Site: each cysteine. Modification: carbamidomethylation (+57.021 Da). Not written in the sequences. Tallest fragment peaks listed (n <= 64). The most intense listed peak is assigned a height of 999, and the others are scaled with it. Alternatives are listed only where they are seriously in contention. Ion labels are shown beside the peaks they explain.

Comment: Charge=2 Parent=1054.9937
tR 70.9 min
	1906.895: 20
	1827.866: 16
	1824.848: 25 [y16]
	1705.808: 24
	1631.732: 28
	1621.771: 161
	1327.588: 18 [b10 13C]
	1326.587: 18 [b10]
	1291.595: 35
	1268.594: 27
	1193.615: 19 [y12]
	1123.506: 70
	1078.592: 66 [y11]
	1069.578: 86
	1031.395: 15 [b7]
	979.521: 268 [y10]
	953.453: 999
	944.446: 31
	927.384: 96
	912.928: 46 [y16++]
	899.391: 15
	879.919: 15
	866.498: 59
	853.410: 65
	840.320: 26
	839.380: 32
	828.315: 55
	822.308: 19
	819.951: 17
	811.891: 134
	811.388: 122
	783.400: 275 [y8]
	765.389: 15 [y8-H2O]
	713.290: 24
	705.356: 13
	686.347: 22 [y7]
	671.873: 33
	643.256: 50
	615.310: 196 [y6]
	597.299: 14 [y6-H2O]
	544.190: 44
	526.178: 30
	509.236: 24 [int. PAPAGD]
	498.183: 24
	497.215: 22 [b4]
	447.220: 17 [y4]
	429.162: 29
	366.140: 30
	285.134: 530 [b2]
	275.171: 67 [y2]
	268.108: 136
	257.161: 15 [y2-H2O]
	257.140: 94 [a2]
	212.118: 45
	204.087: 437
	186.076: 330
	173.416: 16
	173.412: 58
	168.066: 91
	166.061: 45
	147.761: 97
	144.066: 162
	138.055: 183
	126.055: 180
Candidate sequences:
1) FHPDT(hexnac)DDVPVPAPAGDQK | 85%
Bonds covered: 10 of 17; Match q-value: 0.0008; From protein: Nucleobindin-1 (NUCB1, Q02818); Protein positions: 422-439; Species: Homo sapiens; Observed mass: 2107.973 Da; Stretches of unproven order: F1-H2, P3-D4, T5-D6, P9-V10, P13-A14, G15-D16, Q17-K18

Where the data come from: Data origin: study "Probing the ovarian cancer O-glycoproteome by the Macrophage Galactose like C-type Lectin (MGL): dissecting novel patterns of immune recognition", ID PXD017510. Species: Homo sapiens. The study probes the ovarian cancer O-glycoproteome for Tn-carrying glycopeptides that bind the dendritic cell lectin MGL, using lectin weak affinity chromatography with MGL or VVA on glycoengineered ovarian cancer cells (COSMC knockout SimpleCells) and tumor tissues. These runs are VVA-enriched glycopeptides from total cell lysate or secretome of two ovarian cancer cell lines. Sample details: strain: SKOV-3; material: total cell lysate; genotype: COSMC knockout (SimpleCell); medium: McCoy's 5a with 10% fetal calf serum; health: ovarian cancer; extract: VVA lectin weak affinity chromatography Tn-glycopeptide enrichment. Protease: trypsin. These are HCD spectra acquired on Orbitrap Fusion.